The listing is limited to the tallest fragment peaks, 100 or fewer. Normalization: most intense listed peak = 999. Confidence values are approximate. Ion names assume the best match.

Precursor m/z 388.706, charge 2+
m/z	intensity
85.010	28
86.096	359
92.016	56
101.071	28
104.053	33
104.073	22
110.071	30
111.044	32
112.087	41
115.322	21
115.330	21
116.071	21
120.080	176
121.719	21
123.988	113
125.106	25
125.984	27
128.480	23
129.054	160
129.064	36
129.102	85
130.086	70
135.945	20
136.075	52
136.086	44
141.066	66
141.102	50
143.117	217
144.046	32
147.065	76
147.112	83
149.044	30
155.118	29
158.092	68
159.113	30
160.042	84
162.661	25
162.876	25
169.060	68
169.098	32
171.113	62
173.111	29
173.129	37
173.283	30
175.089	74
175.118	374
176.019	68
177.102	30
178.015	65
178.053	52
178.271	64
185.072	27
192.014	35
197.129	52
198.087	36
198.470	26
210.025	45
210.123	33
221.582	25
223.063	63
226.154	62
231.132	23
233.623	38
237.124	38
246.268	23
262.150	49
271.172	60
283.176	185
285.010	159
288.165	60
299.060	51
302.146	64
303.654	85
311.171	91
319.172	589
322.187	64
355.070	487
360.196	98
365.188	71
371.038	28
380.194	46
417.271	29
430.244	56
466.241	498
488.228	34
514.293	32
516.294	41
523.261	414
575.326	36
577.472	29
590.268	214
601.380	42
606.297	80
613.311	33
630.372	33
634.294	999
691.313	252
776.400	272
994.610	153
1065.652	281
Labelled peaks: 175.118 (y1) | 262.150 (y2) | 319.172 (y3) | 466.241 (y4) | 233.623 (y4++) | 523.261 (y5) | 606.297 (y6) | 303.654 (y6++) | 360.196 (y7++) | 171.113 (b2) | 311.171 (b4) | 158.092 (y1-NH3) | 302.146 (y3-NH3) | 143.117 (a2) | 226.154 (a3) | 283.176 (a4) | 380.194 (p-NH3++) | 776.400 (p) | 86.096 (imm(L/I)) | 112.087 (imm(R-NH3)) | 120.080 (imm(F))
Peptide call: GLT[-18.0106]GFGSR, probability 90%
Mods: dehydration on T3
Explained intensity: 40%
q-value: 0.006
Precursor neutral mass: 775.397 Da
Order taken from the database: none

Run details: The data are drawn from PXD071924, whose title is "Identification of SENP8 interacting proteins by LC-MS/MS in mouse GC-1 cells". Sample source (organism): Mus musculus. Protein digestion was performed with trypsin. Mass spectrometer used: Orbitrap Fusion Lumos. Processing: isotope clusters collapsed and converted to charge 1; other peaks left as measured.